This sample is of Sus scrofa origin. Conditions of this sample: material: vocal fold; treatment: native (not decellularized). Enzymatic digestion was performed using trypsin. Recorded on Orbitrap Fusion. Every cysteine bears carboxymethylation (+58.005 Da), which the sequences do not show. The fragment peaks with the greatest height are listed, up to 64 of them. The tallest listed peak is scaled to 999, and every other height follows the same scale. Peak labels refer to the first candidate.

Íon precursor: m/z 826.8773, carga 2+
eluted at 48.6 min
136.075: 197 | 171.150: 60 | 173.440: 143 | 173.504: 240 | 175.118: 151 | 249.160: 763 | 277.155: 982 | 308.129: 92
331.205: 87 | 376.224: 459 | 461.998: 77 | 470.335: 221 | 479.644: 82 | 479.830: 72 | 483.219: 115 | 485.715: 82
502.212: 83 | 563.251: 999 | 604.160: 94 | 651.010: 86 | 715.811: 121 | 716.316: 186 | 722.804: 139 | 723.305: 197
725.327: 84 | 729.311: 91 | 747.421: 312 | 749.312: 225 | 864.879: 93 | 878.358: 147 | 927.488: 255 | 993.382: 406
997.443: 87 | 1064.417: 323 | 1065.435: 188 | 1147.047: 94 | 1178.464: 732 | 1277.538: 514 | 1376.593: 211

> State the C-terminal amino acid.
It is lysine (K).

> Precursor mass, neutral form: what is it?
The expression (m/z − 1.00728) × 2 evaluates to 1651.740 Da.

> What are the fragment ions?
308.129 y2 +CK
563.251 y5 +PGT
749.312 y7 +GE
878.358 y8 +E
993.382 y9 +D
1064.417 y10 +A
1178.464 y11 +N
1277.538 y12 +V
1376.593 y13 +V
277.155 b2 +YL
376.224 b3 +V
249.160 a2
136.075 immonium Y

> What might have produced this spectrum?
* YLVVNADEGEPGTCK: 99%

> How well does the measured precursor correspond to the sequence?
Theoretical m/z = 826.8773, thus error = +0.1 ppm.

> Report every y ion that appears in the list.
y2, y5, y7, y8, y9, y10, y11, y12 and y13.